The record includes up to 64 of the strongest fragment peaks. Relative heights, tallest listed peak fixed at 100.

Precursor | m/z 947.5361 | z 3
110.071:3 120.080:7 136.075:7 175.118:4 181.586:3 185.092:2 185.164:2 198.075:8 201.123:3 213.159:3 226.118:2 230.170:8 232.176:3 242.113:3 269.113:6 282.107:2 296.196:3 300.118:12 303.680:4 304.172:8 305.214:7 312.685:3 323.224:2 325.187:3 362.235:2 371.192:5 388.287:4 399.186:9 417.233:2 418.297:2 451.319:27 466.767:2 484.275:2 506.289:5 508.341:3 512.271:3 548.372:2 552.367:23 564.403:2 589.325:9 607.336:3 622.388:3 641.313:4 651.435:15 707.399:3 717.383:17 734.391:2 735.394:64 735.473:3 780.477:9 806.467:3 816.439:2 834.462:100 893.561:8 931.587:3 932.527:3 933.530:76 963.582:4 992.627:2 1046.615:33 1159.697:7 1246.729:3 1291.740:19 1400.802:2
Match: [+304.2071]-SNTQVVLLSATMPSDVLEVTK[+304.2071]
Chance of being right: 0.99
Modifications: a TMTpro tag on the N-terminus and a TMTpro tag on K21
Formula: C112[13C]14H216N26[15N]4O40S
Theoretical neutral mass: 2839.5862 Da
Matched intensity: 80%
Source protein: Eukaryotic initiation factor 4A-I (Eif4a1, P60843)
Protein positions: 205-225
Protein's organism: Mus musculus
Precursor neutral mass: 2839.586 Da
Order not fixed by the main ion series: S1-N2, A10-M12, P13-D15
Peak annotations: 451.32 [y1 +K[+304.2071]], 552.37 [y2 +T], 651.44 [y3 +V], 780.48 [y4 +E], 893.56 [y5 +L], 992.63 [y6 +V], 1291.74 [y9 +PSD], 506.29 [b2 +[+304.2071]-SN], 607.34 [b3 +T], 735.39 [b4 +Q], 834.46 [b5 +V], 933.53 [b6 +V], 1046.62 [b7 +L], 1159.70 [b8 +L], 1246.73 [b9 +S], 589.33 [b3-H2O], 717.38 [b4-H2O], 1400.80 [b11-H2O], 707.40 [a4], 806.47 [a5], 185.09 [internal PS], 185.16 [internal VL-CO], 201.12 [internal LS], 213.16 [internal VL], 282.11 [internal PSD-H2O], 300.12 [internal PSD], 399.19 [internal PSDV], 512.27 [internal PSDVL], 641.31 [internal PSDVLE], 305.21 [intact tag]

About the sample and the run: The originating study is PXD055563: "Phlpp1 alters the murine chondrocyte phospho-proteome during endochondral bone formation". The sample originates from Mus musculus. Recorded for this sample: material: chondrocytes; extract: total protein (unenriched); fraction: 09. Enzyme: trypsin. For these measurements the instrument was Orbitrap Fusion Lumos.